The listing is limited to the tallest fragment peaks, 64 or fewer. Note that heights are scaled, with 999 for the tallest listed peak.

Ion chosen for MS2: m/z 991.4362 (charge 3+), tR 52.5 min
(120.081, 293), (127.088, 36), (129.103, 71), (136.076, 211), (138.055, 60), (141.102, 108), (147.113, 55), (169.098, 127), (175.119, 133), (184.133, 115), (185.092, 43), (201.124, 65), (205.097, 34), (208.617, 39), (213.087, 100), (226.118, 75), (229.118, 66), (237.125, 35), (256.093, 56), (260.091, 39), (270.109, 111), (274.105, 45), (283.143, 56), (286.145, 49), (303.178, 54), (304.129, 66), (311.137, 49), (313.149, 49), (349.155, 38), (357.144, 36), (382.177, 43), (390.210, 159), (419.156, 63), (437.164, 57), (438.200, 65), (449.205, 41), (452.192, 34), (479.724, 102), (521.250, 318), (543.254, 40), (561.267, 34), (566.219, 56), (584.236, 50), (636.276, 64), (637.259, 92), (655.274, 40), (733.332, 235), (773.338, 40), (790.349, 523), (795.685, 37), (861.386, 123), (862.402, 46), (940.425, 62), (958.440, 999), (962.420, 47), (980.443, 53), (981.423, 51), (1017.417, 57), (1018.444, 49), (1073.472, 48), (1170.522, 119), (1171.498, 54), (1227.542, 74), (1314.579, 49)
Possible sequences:
1. IDGTYFAETPASGFGGSSGPDPAGPDMSQR [99%]
Monoisotopic mass: 2971.2930 Da
Explained intensity: 77%
Order taken from the database: I1-D2, G3-S17
Annotation:
958.440 y9
790.349 y7
521.250 y4
120.081 imm. F
733.332 y6
136.076 imm. Y
390.210 y3
175.119 y1
169.098 internal-PA
861.386 y8
1170.522 y11
270.109 internal-GPD
141.102 internal-PA-28
479.724 y9^2+
213.087 internal-PD
226.118 internal-PAG
1227.542 y12
229.118 b2
201.124 a2
438.200 internal-PDPAG
636.276 y5
940.425 y9-18
437.164 internal-DGTY
283.143 internal-YF-28
256.093 internal-DGT-18
303.178 y2
980.443 b9-18
311.137 internal-YF
1314.579 y13
313.149 internal-PASG
1073.472 y10
274.105 internal-DGT
185.092 internal-PD-28
382.177 internal-YFA
449.205 internal-FAET
205.097 internal-GF

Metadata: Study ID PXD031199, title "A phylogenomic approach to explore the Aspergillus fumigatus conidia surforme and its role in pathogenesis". Recorded for this sample: material: conidial surface peptides (trypsin shaving); medium: potato dextrose agar. Digested with trypsin. Spectra from Q Exactive HF.